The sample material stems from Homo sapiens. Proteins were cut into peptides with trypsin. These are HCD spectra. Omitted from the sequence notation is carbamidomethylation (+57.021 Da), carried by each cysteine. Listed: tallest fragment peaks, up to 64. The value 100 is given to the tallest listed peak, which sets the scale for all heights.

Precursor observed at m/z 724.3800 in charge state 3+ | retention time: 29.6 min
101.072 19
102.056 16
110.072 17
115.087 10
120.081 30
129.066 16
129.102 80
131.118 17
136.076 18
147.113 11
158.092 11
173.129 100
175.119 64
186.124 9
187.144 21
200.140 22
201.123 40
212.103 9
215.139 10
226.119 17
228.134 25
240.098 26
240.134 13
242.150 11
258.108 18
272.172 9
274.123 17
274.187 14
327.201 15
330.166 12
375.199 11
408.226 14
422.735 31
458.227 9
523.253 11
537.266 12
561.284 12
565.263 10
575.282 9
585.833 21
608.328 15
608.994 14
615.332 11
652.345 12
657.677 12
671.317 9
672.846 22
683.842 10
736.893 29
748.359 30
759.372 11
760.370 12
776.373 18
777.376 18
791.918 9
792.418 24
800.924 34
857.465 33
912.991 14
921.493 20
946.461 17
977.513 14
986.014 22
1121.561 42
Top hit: SLEQLQKENKELRAEAER, 0.90
Elemental formula: C90H155N29O33 | Mass error: -7.4 ppm | Matched intensity: 49% | Backbone bonds with an ion: 11 of 17 | Precursor neutral mass: 2170.118 Da | Residues whose order the peaks leave open: S1-L2, N9-E11, L12-R13, A14-E15, A16-E17
Fragment assignments: 173.129 = a2, 175.119 = y1, 201.123 = b2, 800.924 = y13++, 857.465 = y14++, 422.735 = y7++, 736.893 = y12++, 240.098 = int EQ-H2O, 792.418 = y13-NH3++, 672.846 = y11++, 986.014 = y16++, 921.493 = y15++, 101.072 = imm(Q), 258.108 = int EQ, 102.056 = imm(E), 608.328 = y10++, 977.513 = y16-NH3++, 912.991 = y15-NH3++, 330.166 = b3, 657.677 = y16+++, 158.092 = y1-NH3, 375.199 = y3, 242.150 = int QL, 458.227 = b4, 791.918 = y13-H2O++, 575.282 = y5